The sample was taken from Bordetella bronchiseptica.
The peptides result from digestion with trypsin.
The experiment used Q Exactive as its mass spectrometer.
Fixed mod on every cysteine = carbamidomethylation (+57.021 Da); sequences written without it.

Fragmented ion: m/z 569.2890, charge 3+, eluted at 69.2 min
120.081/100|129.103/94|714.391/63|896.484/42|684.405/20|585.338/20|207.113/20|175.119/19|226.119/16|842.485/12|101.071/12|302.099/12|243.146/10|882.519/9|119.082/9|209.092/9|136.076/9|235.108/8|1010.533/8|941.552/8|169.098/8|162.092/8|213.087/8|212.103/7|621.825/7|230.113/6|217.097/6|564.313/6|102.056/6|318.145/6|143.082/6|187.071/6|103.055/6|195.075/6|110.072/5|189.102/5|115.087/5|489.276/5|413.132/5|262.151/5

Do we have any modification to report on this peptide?
Negative.

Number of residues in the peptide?
It contains 15 residues.

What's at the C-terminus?
Arginine [R].

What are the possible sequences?
FSTQDGEVKPQQVSR [99%]

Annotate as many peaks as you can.
imm(Q) at 101.071 | imm(E) at 102.056 | imm(F) at 120.081 | y1 at 175.119 | internal GE at 187.071 | a2 at 207.113 | internal TQ-H2O at 212.103 | b2-H2O at 217.097 | internal PQ at 226.119 | internal TQ at 230.113 | b2 at 235.108 | y2 at 262.151 | internal DGE at 302.099 | b3-H2O at 318.145 | y4 at 489.276 | y10^2 at 564.313 | y11^2 at 621.825 | y6 at 714.391 | y7 at 842.485 | y8 at 941.552
Likely also present: KNPDVPELAR, charge 2, m/z 569.82; its peaks: b2 at 243.146 | y5 at 585.338 | y6 at 684.405 | y8 at 896.484 | y9 at 1010.533